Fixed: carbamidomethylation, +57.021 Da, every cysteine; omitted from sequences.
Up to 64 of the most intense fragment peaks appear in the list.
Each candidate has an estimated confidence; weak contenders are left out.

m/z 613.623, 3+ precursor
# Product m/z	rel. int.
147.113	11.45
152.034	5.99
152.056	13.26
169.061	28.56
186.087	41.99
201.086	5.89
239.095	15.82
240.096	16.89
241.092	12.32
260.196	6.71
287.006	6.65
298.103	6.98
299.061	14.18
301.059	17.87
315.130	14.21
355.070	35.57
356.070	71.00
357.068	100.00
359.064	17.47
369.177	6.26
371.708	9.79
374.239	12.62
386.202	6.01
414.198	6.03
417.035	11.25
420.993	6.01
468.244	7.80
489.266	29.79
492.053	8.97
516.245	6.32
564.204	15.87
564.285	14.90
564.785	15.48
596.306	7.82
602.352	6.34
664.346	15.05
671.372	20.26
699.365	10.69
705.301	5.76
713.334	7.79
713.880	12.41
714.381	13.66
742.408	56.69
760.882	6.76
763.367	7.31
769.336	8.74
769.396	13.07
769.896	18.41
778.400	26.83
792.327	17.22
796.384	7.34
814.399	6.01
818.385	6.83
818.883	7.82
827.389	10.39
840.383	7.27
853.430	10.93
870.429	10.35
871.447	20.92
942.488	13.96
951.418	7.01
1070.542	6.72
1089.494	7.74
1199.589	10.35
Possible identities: {"GQEVKEQAEAS[Phospho]IDNLK": "near certain"}
Calculated monoisotopic mass: 1837.8459 Da
Intensity explained: 44%
Bond coverage: 10 of 15
Precursor neutral mass: 1837.847 Da
Order taken from the database: G1-Q2, K5-A8, A10-S11
Annotation:
m/z 742.408: y7-H3PO4
m/z 186.087: b2
m/z 489.266: y4
m/z 169.061: b2-NH3
m/z 778.400: y14-H3PO4++
m/z 871.447: y8-H3PO4
m/z 671.372: y6-H3PO4
m/z 664.346: y12-H3PO4++
m/z 315.130: b3
m/z 942.488: y9-H3PO4
m/z 714.381: y13-H3PO4++ 13C
m/z 374.239: y3
m/z 713.880: y13-H3PO4++
m/z 147.113: y1
m/z 827.389: y14++
m/z 870.429: b8
m/z 1199.589: y11-H3PO4
m/z 371.708: y7-H3PO4++
m/z 818.883: y14-NH3++
m/z 713.334: y12++
m/z 840.383: y7
m/z 951.418: y8-H2O
m/z 298.103: b3-NH3
m/z 818.385: y14-H2O++
m/z 260.196: y2
m/z 602.352: y5
m/z 414.198: b4
m/z 386.202: a4
m/z 201.086: internal AE

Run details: Species in the dataset: Saccharomyces cerevisiae and Homo sapiens. Conditions of this sample: extract: phosphopeptides (Fe(III)-IMAC enrichment). Spectra from Orbitrap Fusion Lumos.